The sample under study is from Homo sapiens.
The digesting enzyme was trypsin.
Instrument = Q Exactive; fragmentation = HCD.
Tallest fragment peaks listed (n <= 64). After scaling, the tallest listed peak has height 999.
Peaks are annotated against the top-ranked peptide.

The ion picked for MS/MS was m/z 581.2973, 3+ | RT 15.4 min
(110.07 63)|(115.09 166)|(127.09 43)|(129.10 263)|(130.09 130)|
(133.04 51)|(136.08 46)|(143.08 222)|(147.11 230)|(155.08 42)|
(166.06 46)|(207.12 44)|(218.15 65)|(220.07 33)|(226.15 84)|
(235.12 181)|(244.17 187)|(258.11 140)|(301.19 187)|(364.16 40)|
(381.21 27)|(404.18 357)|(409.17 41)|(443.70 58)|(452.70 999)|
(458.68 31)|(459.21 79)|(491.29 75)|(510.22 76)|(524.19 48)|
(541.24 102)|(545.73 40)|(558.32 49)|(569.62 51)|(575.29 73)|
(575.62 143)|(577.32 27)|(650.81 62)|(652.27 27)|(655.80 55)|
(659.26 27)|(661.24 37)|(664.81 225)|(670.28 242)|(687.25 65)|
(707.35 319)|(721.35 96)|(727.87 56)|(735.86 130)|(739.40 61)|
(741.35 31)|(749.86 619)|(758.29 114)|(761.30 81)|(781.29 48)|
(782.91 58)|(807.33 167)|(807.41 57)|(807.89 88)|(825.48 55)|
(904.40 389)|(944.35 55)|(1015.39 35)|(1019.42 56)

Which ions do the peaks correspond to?
147.11 is y1 | 244.17 is y2 | 301.19 is y3 | 558.32 is y6 | 825.48 is y9 | 491.29 is y10(2+) | 577.32 is y12(2+) | 761.30 is b7 | 459.21 is b8(2+) | 664.81 is b13(2+) | 721.35 is b14(2+) | 749.86 is b15(2+) | 129.10 is y1-H2O | 130.09 is y1-NH3 | 226.15 is y2-H2O | 739.40 is y15-NH3(2+) | 782.91 is y16-NH3(2+) | 655.80 is b13-H2O(2+) | 741.35 is b15-NH3(2+) | 133.04 is a1 | 220.07 is a2 | 575.29 is p-H2O(3+) | 575.62 is p-NH3(3+)

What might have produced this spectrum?
* C[+57.0215]SGQRGDRGPIGSIGPK (0.99)

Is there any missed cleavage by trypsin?
2: after R5 and R8.

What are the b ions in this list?
b7, b8, b13, b14 and b15.

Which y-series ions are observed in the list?
y1, y2, y3, y6, y9, y10 and y12.

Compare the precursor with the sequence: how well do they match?
The expected m/z is 581.2969, making the error +0.6 ppm.